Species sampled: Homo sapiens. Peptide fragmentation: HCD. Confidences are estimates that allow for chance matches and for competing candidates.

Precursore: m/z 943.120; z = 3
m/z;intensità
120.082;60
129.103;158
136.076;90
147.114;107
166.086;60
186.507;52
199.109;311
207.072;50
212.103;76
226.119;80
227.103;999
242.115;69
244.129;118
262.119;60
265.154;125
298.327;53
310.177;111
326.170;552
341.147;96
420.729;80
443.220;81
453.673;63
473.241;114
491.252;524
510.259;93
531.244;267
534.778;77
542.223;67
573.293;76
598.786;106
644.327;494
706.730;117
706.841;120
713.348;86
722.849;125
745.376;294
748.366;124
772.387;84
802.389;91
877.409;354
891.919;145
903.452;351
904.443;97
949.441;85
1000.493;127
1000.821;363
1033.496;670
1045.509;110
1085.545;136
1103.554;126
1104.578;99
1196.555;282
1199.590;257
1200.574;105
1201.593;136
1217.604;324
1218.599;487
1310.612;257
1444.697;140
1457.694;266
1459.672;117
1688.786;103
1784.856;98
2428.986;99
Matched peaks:
* 147.114 = y1 +K
* 310.177 = y2 +Y
* 510.259 = y4 +EA
* 748.366 = y6 +TH
* 877.409 = y7 +E
* 1033.496 = y9 +GV
* 1196.555 = y10 +Y
* 598.786 = y10++
* 1310.612 = y11 +N
* 1457.694 = y12 +F
* 891.919 = y15++ +PEV
* 244.129 = b2 +DK
* 573.293 = b5 +DIT
* 1045.509 = b10
* 129.103 = y1-H2O
* 226.119 = b2-H2O
* 227.103 = b2-NH3
* 341.147 = b3-H2O
* 713.348 = b7-H2O
* 326.170 = internal PEV
* 473.241 = internal PEVF
* 120.082 = immonium F
* 136.076 = immonium Y
Peptide candidates:
- DKDITGTLSNPEVFNYGVETHEAYK (confidence 0.99)
Modified residues: none; Matched intensity: 43%; Bonds covered: 12 of 24; Protein's organism: Homo sapiens; Observed mass: 2826.338 Da